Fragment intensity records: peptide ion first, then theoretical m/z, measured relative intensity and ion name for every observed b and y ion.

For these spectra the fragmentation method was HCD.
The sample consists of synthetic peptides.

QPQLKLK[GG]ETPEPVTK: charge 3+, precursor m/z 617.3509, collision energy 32
147.113	230	y_1+
226.119	40	b_2+
248.160	509	y_2+
335.692	200	y_6++
347.229	30	y_3+
354.177	30	b_3+
386.216	40	y_7++
444.282	869	y_4+
571.806	90	y_9++
573.324	170	y_5+
628.348	80	y_10++
670.377	999	y_6+
692.396	320	y_11++
708.440	230	b_6+
748.938	120	y_12++
771.425	350	y_7+
812.967	90	y_13++
861.493	30	y_14++
900.467	250	y_8+
1142.605	70	y_9+
1255.689	50	y_10+

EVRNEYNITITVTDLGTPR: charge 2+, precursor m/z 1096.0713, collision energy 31
175.119	79	y_1+
272.172	92	y_2+
385.219	53	b_3+
430.241	39	y_4+
543.325	999	y_5+
628.305	79	b_5+
658.352	53	y_6+
759.400	39	y_7+
858.468	26	y_8+
959.516	79	y_9+
960.489	53	b_17++
982.016	79	y_17++
1018.495	39	b_8+
1031.550	749	y_18++
1072.600	53	y_10+
1119.543	39	b_9+
1173.647	131	y_11+
1232.627	66	b_10+
1286.731	53	y_12+
1400.774	79	y_13+
1432.743	39	b_12+
1563.838	118	y_14+
1648.818	513	b_14+
1692.880	39	y_15+
1806.923	39	y_16+
1919.971	39	b_17+

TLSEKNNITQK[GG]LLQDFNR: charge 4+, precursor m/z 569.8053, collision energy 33
175.119	90	y_1+
215.139	380	b_2+
289.162	100	y_2+
302.171	30	b_3+
340.162	40	y_5++
394.201	50	b_7++
396.704	20	y_6++
436.230	410	y_3+
450.743	20	b_8++
453.246	30	y_7++
551.257	679	y_4+
559.309	20	b_5+
565.296	20	b_10++
574.315	120	y_8++
614.330	20	b_15+++
616.003	20	y_14+++
638.344	60	y_9++
673.352	50	b_6+
679.316	999	y_5+
688.027	120	y_16+++
688.868	180	y_10++
725.722	10	y_17+++
745.410	20	y_11++
787.394	380	b_7+
792.400	889	y_6+
859.453	20	y_13++
900.479	50	b_8+
905.484	500	y_7+
923.500	60	y_14++
1001.526	20	b_9+
1129.585	20	b_10+
1147.622	180	y_8+
1275.680	30	y_9+
1376.728	20	y_10+

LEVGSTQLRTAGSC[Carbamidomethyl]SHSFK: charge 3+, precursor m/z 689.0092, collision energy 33
147.113	80	y_1+
243.134	709	b_2+
294.181	40	y_2+
342.202	10	b_3+
381.213	90	y_3+
518.272	40	y_4+
605.304	20	y_5+
619.291	40	y_11++
675.833	50	y_12++
739.862	40	y_13++
790.386	100	y_14++
833.902	90	y_15++
862.413	689	y_16++
909.388	20	y_8+
911.947	999	y_17++
976.468	200	y_18++
1081.473	20	y_10+

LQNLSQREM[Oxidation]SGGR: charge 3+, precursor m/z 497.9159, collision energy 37
175.119	133	y_1+
242.150	500	b_2+
289.162	133	y_3+
356.193	166	b_3+
376.194	166	y_4+
404.690	67	y_7++
468.719	133	y_8++
512.235	566	y_9++
523.229	33	y_5+
568.777	333	y_10++
625.799	999	y_11++
652.272	67	y_6+
689.828	200	y_12++